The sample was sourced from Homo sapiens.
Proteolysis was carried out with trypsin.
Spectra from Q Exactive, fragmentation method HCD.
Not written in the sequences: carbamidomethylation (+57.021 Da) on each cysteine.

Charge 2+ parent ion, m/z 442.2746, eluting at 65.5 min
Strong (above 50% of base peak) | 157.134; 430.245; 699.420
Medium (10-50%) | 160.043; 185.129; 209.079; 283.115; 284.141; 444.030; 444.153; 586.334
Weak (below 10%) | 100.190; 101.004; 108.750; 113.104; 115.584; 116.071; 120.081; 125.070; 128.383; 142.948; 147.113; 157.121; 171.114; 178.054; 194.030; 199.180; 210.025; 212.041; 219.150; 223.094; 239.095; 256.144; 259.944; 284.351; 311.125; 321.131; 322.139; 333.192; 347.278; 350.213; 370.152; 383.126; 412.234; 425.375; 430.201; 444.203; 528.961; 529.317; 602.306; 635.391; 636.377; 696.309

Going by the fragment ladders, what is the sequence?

The precursor m/z of 442.2746 at charge 2+ translates to a neutral mass of 882.535 Da.

Start at 19.018 (water plus a proton) and follow the y series from the C-terminus:
y1 147.113: +128.095 = K
y2 333.192: +186.079 = W
y3 430.245: +97.053 = P
y4 529.317: +99.072 = V
y5 586.334: +57.017 = G
y6 699.420: +113.086 = L/I
The last y ion falls 184.12 short of MH+, which corresponds to possibly A + L/I (order not shown)

That gives <184.12>LGVPWK; these steps do not settle the rest. Any L could be I.

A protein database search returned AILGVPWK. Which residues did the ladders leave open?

AI weighs 184.121, for the gap of 184.12.
Its calculated mass is 882.533 Da, and the precursor gives 882.535.

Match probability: 99%
Ion assignments:
147.113 y1
157.134 a2
171.114 int(LG)
185.129 b2
256.144 int(PW-28)
284.141 int(PW)
333.192 y2
350.213 y6^2+
412.234 y3-18
430.245 y3
529.317 y4
586.334 y5
699.420 y6